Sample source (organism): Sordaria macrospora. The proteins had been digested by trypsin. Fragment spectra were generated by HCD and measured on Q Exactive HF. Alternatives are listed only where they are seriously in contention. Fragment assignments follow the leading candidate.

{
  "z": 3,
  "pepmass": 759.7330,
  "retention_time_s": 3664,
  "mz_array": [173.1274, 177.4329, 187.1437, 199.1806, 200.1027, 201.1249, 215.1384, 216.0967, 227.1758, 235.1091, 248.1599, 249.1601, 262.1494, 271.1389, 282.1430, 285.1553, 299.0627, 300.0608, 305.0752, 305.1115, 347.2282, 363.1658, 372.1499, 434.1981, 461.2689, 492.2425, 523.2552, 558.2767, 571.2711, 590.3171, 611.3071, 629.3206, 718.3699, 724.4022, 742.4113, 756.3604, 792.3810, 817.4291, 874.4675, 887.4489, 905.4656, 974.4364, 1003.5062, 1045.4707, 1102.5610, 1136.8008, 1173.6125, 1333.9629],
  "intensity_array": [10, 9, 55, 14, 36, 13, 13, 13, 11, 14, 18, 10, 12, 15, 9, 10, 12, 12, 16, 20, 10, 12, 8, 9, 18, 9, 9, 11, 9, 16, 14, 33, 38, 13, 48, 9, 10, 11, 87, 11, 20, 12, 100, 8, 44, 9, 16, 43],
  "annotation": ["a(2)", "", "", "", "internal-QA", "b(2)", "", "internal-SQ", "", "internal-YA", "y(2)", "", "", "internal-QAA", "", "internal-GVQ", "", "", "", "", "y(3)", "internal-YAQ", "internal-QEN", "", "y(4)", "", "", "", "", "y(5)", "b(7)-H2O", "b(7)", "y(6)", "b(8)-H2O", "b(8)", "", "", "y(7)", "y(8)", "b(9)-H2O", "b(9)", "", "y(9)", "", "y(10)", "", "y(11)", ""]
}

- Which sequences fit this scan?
  LSSQAAALYAQAVEGVQENVTK 0.99

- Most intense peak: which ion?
  The peak at m/z 1003.5062 is the ion y(9), which here means the last 9 residues (EGVQENVTK), charge 1+.

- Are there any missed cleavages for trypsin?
  No missed cleavages.

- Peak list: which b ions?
  b2, b7, b8 and b9.

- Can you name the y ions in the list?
  y2, y3, y4, y5, y6, y7, y8, y9, y10 and y11.